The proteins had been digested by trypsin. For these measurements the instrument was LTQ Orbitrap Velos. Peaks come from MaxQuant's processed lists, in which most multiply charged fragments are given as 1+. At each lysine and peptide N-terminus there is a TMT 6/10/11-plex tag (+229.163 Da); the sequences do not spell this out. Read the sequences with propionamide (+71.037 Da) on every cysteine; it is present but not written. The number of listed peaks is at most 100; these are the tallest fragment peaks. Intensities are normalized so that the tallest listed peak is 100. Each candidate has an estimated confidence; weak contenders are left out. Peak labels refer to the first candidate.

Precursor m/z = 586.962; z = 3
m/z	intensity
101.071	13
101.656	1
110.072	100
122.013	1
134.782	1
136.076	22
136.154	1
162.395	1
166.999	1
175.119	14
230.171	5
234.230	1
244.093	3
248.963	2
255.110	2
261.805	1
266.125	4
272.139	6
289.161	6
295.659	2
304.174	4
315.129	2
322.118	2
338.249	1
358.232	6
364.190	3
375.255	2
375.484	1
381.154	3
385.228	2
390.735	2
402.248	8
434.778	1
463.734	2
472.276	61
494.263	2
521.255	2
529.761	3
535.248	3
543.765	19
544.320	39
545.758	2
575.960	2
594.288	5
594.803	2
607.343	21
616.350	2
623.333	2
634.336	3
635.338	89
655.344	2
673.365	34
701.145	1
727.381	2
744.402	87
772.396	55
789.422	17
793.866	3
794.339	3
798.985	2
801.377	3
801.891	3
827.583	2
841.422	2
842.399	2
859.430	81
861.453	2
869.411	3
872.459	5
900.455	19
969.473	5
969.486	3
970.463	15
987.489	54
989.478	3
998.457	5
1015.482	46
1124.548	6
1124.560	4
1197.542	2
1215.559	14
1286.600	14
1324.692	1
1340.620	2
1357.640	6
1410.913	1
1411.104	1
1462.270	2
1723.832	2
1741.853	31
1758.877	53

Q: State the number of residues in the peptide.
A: 13 residues.

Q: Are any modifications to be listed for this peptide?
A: No modifications to list.

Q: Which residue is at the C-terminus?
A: R (arginine).

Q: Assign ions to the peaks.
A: 175.119 [y1 +R], 289.161 [y2 +N], 402.248 [y3 +I], 544.320 [y5 +AA], 673.365 [y6 +E], 744.402 [y7 +A], 859.430 [y8 +D], 987.489 [y9 +Q], 1124.548 [y10 +H], 358.232 [b1 +Q], 472.276 [b2 +N], 635.338 [b3 +Y], 772.396 [b4 +H], 900.455 [b5 +Q], 1015.482 [b6 +D], 543.765 [b7++ +A], 1215.559 [b8 +E], 1286.600 [b9 +A], 1357.640 [b10 +A], 272.139 [y2-NH3], 727.381 [y7-NH3], 364.190 [y7-NH3++], 841.422 [y8-H2O], 842.399 [y8-NH3], 969.473 [y9-H2O], 970.463 [y9-NH3], 998.457 [b6-NH3], 535.248 [b7-NH3++], 1197.542 [b8-H2O], 1340.620 [b10-NH3], 607.343 [a3], 872.459 [a5], 1758.877 [prec], 244.093 [int(QD)], 266.125 [int(HQ)], 315.129 [int(QDA)], 381.154 [int(HQD)], 101.071 [immonium Q], 110.072 [immonium H], 136.076 [immonium Y], 230.171 [intact tag]

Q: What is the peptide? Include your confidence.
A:
1. QNYHQDAEAAINR (99%)

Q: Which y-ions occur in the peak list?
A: y1, y2, y3, y5, y6, y7, y8, y9 and y10.

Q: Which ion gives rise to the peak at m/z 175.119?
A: The peak at m/z 175.119 comes from y1, that is, the last residue (R), charge 1+.